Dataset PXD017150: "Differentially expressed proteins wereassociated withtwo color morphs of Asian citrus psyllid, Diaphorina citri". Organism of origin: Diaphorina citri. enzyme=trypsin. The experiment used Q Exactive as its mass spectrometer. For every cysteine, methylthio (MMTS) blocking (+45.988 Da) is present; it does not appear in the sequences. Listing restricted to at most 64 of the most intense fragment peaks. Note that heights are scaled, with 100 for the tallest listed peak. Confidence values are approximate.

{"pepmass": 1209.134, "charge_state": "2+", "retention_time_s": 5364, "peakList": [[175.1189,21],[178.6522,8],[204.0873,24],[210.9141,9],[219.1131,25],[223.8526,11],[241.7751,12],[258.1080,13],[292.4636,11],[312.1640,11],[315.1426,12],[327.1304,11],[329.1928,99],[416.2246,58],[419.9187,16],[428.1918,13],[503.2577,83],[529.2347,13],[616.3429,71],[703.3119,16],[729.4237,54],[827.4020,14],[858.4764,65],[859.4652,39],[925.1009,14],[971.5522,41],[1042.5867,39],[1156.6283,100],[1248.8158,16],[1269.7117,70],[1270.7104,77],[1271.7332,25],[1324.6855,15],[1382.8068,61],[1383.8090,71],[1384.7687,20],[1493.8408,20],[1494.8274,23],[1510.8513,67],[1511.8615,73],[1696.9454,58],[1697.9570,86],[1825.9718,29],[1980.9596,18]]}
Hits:
  FAEGSTQWQLLNAIELLSSPGR: 99%
Theoretical neutral mass: 2416.2387 Da | Cleavages seen: 15 of 21 | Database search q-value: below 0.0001 | Protein: Uncharacterized protein LOC103520002 isoform X1 (LOC103520002, A0A1S3DLC2) | Organism: Diaphorina citri | Observed mass: 2416.253 Da
Matched peaks: y1 = 175.1189; b2 = 219.1131; internal AEG = 258.1080; y3-NH3 = 312.1640; internal QW = 315.1426; y3 = 329.1928; y4 = 416.2246; y5 = 503.2577; y6 = 616.3429; b7-H2O = 703.3119; y7 = 729.4237; y8 = 858.4764; y9 = 971.5522; y10 = 1042.5867; y11 = 1156.6283; y12 = 1269.7117; y12+i = 1270.7104; y13 = 1382.8068; y13+i = 1383.8090; y14-NH3 = 1493.8408; y14 = 1510.8513; y14+i = 1511.8615; y15 = 1696.9454; y15+i = 1697.9570